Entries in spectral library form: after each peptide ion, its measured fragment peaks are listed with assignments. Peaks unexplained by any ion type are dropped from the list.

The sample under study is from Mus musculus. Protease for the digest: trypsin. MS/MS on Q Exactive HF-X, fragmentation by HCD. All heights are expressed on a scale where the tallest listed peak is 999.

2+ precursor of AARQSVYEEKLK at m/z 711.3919
129.10 999 y1-H2O
638.34 471 b11^2
1034.49 450 b9
1162.58 348 b10
260.20 251 y2
905.45 213 b8
702.38 175 parent-H2O^2
613.34 171 b6
147.11 151 y1
130.09 89 y1-NH3
517.34 87 y4
299.18 84 b3
388.29 67 y3
776.41 65 b7
410.22 60 b4-NH3
581.80 53 b10^2
888.43 42 b8-NH3
242.19 39 y2-H2O
ID confidence: confident

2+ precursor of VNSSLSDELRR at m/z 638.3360
175.12 999 y1
629.33 977 parent-H2O^2
214.12 601 b2
588.80 570 y10^2
573.35 527 y4
758.38 460 y6-NH3
186.12 317 a2
1045.52 268 y9-NH3
370.17 258 b4-H2O
531.78 258 y9^2
1101.55 245 b10
102.05 202 Imm-E
580.29 202 y10-NH3^2
197.09 200 b2-NH3
444.31 194 y3
112.09 188 Imm-R-NH3
958.50 185 y8-NH3
283.14 181 b3-H2O
ID confidence: confident